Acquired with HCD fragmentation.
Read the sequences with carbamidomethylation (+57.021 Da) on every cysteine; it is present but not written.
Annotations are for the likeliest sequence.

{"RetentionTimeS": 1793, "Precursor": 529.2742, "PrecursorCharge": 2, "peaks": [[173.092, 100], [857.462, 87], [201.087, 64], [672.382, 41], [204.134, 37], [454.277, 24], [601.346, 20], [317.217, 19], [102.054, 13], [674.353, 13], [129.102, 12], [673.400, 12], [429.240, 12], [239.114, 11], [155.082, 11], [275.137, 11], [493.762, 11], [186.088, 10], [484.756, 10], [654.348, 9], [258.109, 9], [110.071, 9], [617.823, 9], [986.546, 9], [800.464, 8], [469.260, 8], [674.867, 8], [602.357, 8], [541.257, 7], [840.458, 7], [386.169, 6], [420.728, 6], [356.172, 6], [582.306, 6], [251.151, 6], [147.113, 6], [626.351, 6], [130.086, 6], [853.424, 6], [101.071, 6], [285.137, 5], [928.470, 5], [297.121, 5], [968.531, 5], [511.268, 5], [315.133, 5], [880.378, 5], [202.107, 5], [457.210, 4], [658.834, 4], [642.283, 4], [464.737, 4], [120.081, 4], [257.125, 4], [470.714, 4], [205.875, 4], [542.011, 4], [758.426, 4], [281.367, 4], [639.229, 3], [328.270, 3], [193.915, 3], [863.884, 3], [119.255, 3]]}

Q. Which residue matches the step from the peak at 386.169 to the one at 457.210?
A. The gap equals 71.041 and corresponds to alanine (A), which has a residue mass of 71.037.

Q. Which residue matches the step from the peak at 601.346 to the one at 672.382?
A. Gap: 71.036 | Match: alanine (A) | Residue mass: 71.037

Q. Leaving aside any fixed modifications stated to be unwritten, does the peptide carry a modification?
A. No, nothing to report.

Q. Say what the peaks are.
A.
| m/z | ion |
|---|---|
| 147.113 | y1 +K |
| 204.134 | y2 +G |
| 317.217 | y3 +L |
| 454.277 | y4 +H |
| 601.346 | y5 +F |
| 672.382 | y6 +A |
| 857.462 | y8 +GQ |
| 429.240 | y8^2 |
| 493.762 | y9^2 +E |
| 201.087 | b2 +AE |
| 258.109 | b3 +G |
| 386.169 | b4 +Q |
| 457.210 | b5 +A |
| 129.102 | y1-H2O |
| 130.086 | y1-NH3 |
| 420.728 | y8-NH3^2 |
| 484.756 | y9-H2O^2 |
| 173.092 | a2 |
| 186.088 | int. GQ |
| 251.151 | int. HL |
| 257.125 | int. GQA |
| 285.137 | int. FH |
| 356.172 | int. AFH |
| 101.071 | immonium Q |
| 102.054 | immonium E |
| 110.071 | immonium H |
| 120.081 | immonium F |

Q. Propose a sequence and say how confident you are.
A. AEGQAFHLGK
Match probability: 99%